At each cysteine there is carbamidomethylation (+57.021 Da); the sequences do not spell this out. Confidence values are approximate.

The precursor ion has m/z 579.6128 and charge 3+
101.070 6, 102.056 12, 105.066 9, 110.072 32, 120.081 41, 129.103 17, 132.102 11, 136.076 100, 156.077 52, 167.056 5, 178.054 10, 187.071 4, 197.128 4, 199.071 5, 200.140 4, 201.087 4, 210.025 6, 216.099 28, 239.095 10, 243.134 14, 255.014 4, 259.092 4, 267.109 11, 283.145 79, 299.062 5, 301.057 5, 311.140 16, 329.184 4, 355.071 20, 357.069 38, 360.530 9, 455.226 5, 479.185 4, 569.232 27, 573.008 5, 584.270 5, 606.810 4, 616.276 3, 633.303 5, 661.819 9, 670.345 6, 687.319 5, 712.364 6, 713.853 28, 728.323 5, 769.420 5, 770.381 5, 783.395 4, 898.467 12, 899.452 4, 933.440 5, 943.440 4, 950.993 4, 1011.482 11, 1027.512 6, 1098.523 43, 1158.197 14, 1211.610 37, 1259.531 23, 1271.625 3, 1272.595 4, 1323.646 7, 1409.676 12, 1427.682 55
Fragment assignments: y1 (156.08) | y4 (455.23) | y5 (584.27) | y6 (712.36) | y7 (783.40) | y9 (1011.48) | y10 (1098.52) | y11 (1211.61) | y12++ (670.35) | y13++ (713.85) | b2 (311.14) | y2-H2O (267.11) | y12-NH3++ (661.82) | y13-NH3 (1409.68) | b11-NH3++ (633.30) | a2 (283.15) | int AK (200.14) | int EA (201.09) | int SQ (216.10) | int SQL (329.18) | immonium Q (101.07) | immonium E (102.06) | immonium H (110.07) | immonium F (120.08) | immonium Y (136.08)
Candidates:
1. YFSQLSNNAKEAVEH (prob. 0.99)
PTMs: none | Formula: C76H113N21O26 | Mass error: +0.0 ppm | Bond coverage: 10 of 14 | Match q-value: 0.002 | Organism: Homo sapiens | Stretches of unproven order: Y1-F2, A12-E14

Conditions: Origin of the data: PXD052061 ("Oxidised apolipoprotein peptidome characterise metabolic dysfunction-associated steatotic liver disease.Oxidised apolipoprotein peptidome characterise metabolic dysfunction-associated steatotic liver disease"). This one is from Homo sapiens. Sample details: material: serum. Was there a digestion step? No, the peptides were measured without protease treatment. Recorded on Q Exactive.